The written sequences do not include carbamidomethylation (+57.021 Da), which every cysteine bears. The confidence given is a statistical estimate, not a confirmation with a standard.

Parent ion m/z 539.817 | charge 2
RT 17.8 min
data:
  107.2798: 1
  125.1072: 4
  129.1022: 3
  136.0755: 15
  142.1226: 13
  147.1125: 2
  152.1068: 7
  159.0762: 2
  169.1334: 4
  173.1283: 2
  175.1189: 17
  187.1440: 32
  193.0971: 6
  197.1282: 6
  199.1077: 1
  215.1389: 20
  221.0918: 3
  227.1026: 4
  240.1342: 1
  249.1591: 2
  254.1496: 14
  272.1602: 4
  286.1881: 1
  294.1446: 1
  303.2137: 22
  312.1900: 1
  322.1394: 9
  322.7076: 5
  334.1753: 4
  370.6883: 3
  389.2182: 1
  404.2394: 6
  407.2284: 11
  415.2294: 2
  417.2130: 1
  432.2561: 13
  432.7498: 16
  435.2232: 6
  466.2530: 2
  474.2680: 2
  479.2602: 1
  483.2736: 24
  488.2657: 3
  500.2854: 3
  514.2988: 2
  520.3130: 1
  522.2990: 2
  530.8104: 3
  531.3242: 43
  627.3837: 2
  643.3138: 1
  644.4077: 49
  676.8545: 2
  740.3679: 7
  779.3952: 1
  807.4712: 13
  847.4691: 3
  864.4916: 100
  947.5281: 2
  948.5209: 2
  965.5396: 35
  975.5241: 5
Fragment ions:
imm Y 136.0755
internal TG 159.0762
y1 175.1189
a2 187.1440
internal GY-28 193.0971
b2-18 197.1282
b2 215.1389
internal GY 221.0918
b3-18 254.1496
b3 272.1602
y2-17 286.1881
y2 303.2137
internal TGY 322.1394
y5^2 322.7076
internal GYI 334.1753
y6^2 404.2394
a4 407.2284
y3-17 415.2294
b4-18 417.2130
y3 432.2561
y7^2 432.7498
b4 435.2232
y8-18^2 474.2680
y8^2 483.2736
y4-17 514.2988
prec-18^2 530.8104
y4 531.3242
y5-17 627.3837
y5 644.4077
y6 807.4712
y7-17 847.4691
y7 864.4916
y8-18 947.5281
y8-17 948.5209
y8 965.5396
Top candidate: LTGYIVEKR
Conf.: 50%
Competing matches: ITGYIVEKR (50%)
Neutral mass: 1077.619 Da

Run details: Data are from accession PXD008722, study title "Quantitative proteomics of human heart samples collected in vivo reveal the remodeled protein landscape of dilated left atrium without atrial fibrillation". The sample comes from Homo sapiens. Recorded for this sample: material: right atrium biopsy; clinical group: mitral valve regurgitation; fraction: 7. The protein sample was treated with trypsin for digestion. Instrument: Q Exactive, HCD.